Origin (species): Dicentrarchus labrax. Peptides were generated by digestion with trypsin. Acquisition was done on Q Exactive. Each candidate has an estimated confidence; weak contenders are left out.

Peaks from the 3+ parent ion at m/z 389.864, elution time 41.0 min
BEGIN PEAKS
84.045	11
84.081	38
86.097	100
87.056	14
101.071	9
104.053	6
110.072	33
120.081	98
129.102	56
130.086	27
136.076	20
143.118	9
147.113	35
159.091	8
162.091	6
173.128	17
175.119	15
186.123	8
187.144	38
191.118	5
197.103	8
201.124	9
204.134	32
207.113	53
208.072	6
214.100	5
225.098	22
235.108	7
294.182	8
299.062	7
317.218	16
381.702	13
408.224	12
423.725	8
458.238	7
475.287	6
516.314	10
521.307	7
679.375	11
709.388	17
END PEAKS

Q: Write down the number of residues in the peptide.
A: Its length is 11 residues.

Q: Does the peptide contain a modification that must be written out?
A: No.

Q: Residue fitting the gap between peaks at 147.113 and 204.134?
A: The step is 57.021; glycine (G) has residue mass 57.021 and matches it.

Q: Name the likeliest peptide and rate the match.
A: {"SFSHSFSALGK": 0.99}

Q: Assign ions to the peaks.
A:
147.11 → y1
204.13 → y2
317.22 → y3
475.29 → y5
709.39 → y7
423.73 → y8^2
235.11 → b2
129.10 → y1-H2O
130.09 → y1-NH3
186.12 → y2-H2O
458.24 → y9-H2O^2
207.11 → a2
197.10 → int SH-CO
225.10 → int SH
84.08 → imm(K-NH3)
86.10 → imm(L/I)
110.07 → imm(H)
120.08 → imm(F)

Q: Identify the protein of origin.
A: MIF4G domain-containing protein (LOC127374963, A0A8C4EF64), residues 573 to 583.